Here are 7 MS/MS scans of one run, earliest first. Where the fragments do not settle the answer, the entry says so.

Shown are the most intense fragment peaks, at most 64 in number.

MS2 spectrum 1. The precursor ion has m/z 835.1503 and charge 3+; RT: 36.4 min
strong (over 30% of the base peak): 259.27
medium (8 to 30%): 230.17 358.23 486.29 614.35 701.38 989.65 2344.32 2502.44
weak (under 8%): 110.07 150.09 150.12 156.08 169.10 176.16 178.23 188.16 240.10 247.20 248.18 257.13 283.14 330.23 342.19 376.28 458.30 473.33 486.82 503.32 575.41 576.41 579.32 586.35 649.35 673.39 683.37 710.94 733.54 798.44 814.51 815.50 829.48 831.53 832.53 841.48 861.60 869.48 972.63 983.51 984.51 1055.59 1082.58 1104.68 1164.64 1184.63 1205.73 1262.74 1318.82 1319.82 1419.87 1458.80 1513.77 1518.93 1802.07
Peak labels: 230.17 intact tag; 701.38 b4; 989.65 y4; 614.35 b3; 358.23 b1; 486.29 b2; 984.51 b7+i; 376.28 y1; 586.35 a3; 330.23 a1; 869.48 b6; 1518.93 y9; 283.14 int. PAN; 1205.73 y6; 673.39 a4; 733.54 y2; 1104.68 y5; 683.37 b4-H2O; 972.63 y4-NH3; 983.51 b7; 458.30 a2; 486.82 y4-NH3^2; 861.60 y3; 1419.87 y8; 1318.82 y7; 841.48 a6; 1082.58 b8
Peptide matches:
#1 (+229.16)-QQQSPANVTLTDQQK(+229.16)K(+229.16) selected as M+2, good
#2 (+229.16)-QQQSPAN(+0.98)VTLTDQQK(+229.16)K(+229.16) selected as M+1, speculative
Elemental formula: C99[13C]12H188N27[15N]3O34; Bonds covered: 14 of 15; From protein: Uncharacterized protein YckD (yckD, P42402)

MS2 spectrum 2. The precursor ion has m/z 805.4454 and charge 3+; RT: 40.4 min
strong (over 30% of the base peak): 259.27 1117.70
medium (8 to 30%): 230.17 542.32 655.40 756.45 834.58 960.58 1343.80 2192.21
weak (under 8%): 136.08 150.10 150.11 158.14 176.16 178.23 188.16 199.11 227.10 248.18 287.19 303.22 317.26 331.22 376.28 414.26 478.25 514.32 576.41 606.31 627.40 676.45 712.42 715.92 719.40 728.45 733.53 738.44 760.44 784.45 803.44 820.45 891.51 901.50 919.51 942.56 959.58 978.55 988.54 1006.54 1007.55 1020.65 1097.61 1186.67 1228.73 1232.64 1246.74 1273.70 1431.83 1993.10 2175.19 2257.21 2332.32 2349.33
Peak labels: 1117.70 y6; 230.17 intact tag; 1343.80 y8; 542.32 b3-CH4SO; 756.45 b5-CH4SO; 655.40 b4-CH4SO; 834.58 y3; 136.08 immonium Y; 376.28 y1; 1007.55 b7-CH4SO+i; 331.22 b1; 606.31 b3; 414.26 b2-CH4SO; 303.22 a1; 820.45 b5; 719.40 b4; 1232.64 b9-CH4SO; 919.51 b6-CH4SO; 1020.65 y5; 1006.54 b7-CH4SO; 733.53 y2; 478.25 b2; 1246.74 y7; 715.92 y9^2; 1228.73 y7-H2O
Peptide matches:
#1 (+229.16)-TM(+15.99)QLTYSPEPGETK(+229.16)K(+229.16) selected as M+1, tentative
#2 (+229.16)-TM(+15.99)QITYSPEPGETK(+229.16)K(+229.16) selected as M+1, tentative

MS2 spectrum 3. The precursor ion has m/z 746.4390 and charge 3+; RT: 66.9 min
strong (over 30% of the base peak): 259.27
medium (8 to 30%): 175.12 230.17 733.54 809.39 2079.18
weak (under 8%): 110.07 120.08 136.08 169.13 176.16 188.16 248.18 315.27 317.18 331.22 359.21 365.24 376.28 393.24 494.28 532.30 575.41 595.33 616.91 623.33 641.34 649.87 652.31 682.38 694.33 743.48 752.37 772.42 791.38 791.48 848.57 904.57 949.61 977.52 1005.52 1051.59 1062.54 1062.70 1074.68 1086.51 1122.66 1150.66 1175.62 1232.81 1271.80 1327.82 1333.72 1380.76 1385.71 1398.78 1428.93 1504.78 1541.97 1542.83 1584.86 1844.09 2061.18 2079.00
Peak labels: 230.17 intact tag; 733.54 y2; 809.39 b5; 376.28 y1; 949.61 y4; 623.33 b3; 1062.54 b8; 1428.93 y9; 393.24 b1; 752.37 b4; 1232.81 y7; 1062.70 y5; 136.08 immonium Y; 494.28 b2; 1005.52 b7; 365.24 a1; 743.48 y10^2; 616.91 y7^2; 595.33 a3; 848.57 y3; 977.52 a7; 1175.62 b9; 791.38 b5-H2O; 1504.78 b12
Peptide matches:
#1 (+229.16)-YTEQ(+0.98)GPVGLLTDK(+229.16)K(+229.16), firm
Elemental formula: C93[13C]12H172N19[15N]3O30; Bonds covered: 12 of 13; From protein: FMN-dependent NADH:quinone oxidoreductase 2 (azoR2, O32224)

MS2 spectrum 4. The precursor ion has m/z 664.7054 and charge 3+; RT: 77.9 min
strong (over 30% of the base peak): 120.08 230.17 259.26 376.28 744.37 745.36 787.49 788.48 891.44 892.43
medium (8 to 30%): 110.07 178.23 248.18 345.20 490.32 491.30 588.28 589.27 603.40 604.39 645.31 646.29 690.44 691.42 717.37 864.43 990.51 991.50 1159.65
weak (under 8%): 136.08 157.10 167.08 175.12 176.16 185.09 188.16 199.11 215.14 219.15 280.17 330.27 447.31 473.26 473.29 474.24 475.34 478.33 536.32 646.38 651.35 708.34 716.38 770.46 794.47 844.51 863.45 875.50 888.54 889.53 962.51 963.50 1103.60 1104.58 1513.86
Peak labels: 892.43 b6; 787.49 y5; 745.36 b5; 376.28 y1; 230.17 intact tag; 120.08 immonium F; 991.50 b7; 589.27 b3; 490.32 y2; 690.44 y4; 864.43 a6; 717.37 a5; 646.29 b4; 603.40 y3; 345.20 b1; 185.09 int. PS; 888.54 y6; 963.50 a7; 157.10 int. GV; 215.14 int. LT; 1104.58 b8; 167.08 int. PS-H2O; 770.46 y5-NH3; 473.29 y2-NH3; 199.11 int. TP; 474.24 b2
Peptide matches:
#1 (+229.16)-N(+0.98)EN(+0.98)GVFVLTPSLNK(+229.16), firm
Elemental formula: C84[13C]8H148N18[15N]2O28; Bonds covered: 13 of 13; From protein: Sporulation protein YdcC (ydcC, P96619)

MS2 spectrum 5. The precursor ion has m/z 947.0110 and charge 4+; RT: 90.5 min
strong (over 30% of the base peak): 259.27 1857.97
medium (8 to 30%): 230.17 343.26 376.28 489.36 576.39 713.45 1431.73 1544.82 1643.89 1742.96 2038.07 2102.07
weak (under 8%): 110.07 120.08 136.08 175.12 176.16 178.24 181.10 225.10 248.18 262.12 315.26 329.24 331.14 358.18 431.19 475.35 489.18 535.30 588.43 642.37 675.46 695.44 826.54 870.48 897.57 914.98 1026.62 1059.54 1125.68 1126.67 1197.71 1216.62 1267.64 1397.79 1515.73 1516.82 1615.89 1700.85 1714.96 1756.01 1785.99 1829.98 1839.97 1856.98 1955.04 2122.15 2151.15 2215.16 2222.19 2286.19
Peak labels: 1857.97 b14; 713.45 y4; 1643.89 b12; 230.17 intact tag; 576.39 y3; 1544.82 b11; 1742.96 b13; 376.28 y1; 2102.07 b16; 2038.07 b16-CH4SO; 343.26 b1; 489.36 y2; 1431.73 b10; 315.26 a1; 110.07 immonium H; 1955.04 b15; 897.57 y6; 1026.62 y7; 642.37 b4; 826.54 y5; 695.44 y4-H2O; 2222.19 y20-H2O; 1829.98 a14; 2151.15 b17-CH4SO; 1267.64 b9-NH3; 1397.79 y12; 1516.82 a11; 870.48 b6; 120.08 immonium F; 1714.96 a13; 1125.68 y8; 1839.97 b14-H2O; 2286.19 b18; 1615.89 a12; 358.18 int. PM(+15.99)L; 2215.16 b17; 225.10 int. HS
Peptide matches:
#1 (+229.16)-LPSDVEEREFIVVDPM(+15.99)LATGGSAVEAIHSLK(+229.16) selected as M+1, firm
Elemental formula: C162[13C]8H277N39[15N]2O53S; Bonds covered: 21 of 30; From protein: Uracil phosphoribosyltransferase (upp, P39149)

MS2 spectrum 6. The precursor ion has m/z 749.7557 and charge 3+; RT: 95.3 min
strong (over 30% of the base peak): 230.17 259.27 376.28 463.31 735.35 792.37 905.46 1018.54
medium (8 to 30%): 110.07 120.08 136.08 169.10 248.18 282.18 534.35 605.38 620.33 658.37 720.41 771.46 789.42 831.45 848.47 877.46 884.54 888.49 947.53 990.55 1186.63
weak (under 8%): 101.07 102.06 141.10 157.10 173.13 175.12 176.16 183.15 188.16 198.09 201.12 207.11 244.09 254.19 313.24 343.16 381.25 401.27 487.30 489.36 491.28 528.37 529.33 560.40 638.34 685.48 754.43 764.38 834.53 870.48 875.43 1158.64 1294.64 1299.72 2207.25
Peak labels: 905.46 b6; 1018.54 b7; 230.17 intact tag; 735.35 b4; 376.28 y1; 792.37 b5; 463.31 y2; 877.46 a6; 169.10 int. PA; 605.38 y4; 720.41 y5; 534.35 y3; 1186.63 b9; 848.47 y6; 282.18 int. IPA; 990.55 a7; 120.08 immonium F; 620.33 b3; 947.53 y7; 831.45 y6-NH3; 141.10 int. PA-CO; 244.09 int. NE; 1158.64 a9; 1299.72 b10; 343.16 int. VQD; 101.07 immonium Q; 491.28 b2; 764.38 a5; 102.06 immonium E; 381.25 int. GLIP
Peptide matches:
#1 (+229.16)-FNEDGLIPAIVQDAASK(+229.16) selected as M+1, firm
Elemental formula: C95[13C]8H166N22[15N]2O31; Bonds covered: 14 of 16; From protein: Histidine biosynthesis bifunctional protein HisIE (hisI, O34912)

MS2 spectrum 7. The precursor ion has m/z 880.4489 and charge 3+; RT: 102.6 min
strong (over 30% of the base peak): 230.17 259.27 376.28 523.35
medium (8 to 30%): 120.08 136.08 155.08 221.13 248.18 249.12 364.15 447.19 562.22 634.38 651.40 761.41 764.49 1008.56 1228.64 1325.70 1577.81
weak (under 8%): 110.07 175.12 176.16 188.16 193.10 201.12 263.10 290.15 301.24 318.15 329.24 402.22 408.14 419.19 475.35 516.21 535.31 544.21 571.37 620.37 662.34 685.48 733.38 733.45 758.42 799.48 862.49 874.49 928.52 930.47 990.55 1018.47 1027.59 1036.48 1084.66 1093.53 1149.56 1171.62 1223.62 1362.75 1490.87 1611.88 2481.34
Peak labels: 230.17 intact tag; 136.08 immonium Y; 1018.47 b8-H2O; 1093.53 y10; 1036.48 b8; 733.38 b5; 930.47 y9; 175.12 y1; 402.22 b2; 758.42 y7; 1149.56 b9; 662.34 b4
Peptide matches:
#1 (+229.16)-GDPYATDSLLGLLYGDQSAISPR selected as M+1, good
Elemental formula: C114[13C]4H185N28[15N]O39; Bonds covered: 9 of 22; From protein: Aspartokinase 1 (dapG, Q04795)

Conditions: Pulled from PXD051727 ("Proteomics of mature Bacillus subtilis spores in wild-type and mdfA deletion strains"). Species of origin: Bacillus subtilis PY79. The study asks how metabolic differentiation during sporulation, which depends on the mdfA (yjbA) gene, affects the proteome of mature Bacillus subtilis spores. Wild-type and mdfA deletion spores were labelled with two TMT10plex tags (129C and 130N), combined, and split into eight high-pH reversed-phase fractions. Conditions of this sample: strain: PY79; material: mature spores; extract: high pH reversed-phase peptide fraction; fraction: 4. Proteins were subjected to digestion with trypsin. Acquired on Orbitrap Fusion.